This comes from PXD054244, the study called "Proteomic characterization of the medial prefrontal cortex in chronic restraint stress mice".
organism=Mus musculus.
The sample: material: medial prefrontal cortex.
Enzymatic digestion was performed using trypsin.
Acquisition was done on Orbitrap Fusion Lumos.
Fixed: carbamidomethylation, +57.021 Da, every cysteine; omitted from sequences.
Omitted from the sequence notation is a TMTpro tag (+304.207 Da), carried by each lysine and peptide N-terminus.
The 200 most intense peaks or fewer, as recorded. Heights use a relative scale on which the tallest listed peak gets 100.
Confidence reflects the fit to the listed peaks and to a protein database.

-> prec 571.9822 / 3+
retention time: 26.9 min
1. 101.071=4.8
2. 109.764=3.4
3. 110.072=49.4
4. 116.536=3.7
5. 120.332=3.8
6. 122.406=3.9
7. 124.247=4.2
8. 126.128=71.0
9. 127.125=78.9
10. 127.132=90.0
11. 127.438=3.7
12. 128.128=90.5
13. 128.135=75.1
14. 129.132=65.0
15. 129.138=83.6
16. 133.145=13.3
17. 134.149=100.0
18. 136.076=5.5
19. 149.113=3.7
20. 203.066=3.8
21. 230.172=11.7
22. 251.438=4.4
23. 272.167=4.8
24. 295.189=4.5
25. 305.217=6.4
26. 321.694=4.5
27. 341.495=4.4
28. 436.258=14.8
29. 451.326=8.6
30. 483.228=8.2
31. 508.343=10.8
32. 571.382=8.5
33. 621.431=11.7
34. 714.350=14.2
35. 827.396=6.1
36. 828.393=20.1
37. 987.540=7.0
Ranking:
1. MYDNHQLGK: confident
Precursor mass error: +4.8 ppm | Bonds covered: 7 of 8 | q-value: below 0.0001 | Taxon: Mus musculus | Order not shown by the fragments: Y2-D3
Fragment annotation: reporter = 134.149 | reporter = 128.128 | reporter = 127.132 | reporter = 129.138 | reporter = 127.125 | reporter = 128.135 | reporter = 126.128 | reporter = 129.132 | immonium H = 110.072 | b4 = 828.393 | b1 = 436.258 | b3 = 714.350 | reporter = 133.145 | y3 = 621.431 | y2 = 508.343 | y1 = 451.326 | b5 2+ = 483.228 | tag ion = 305.217 | immonium Y = 136.076 | immonium Q = 101.071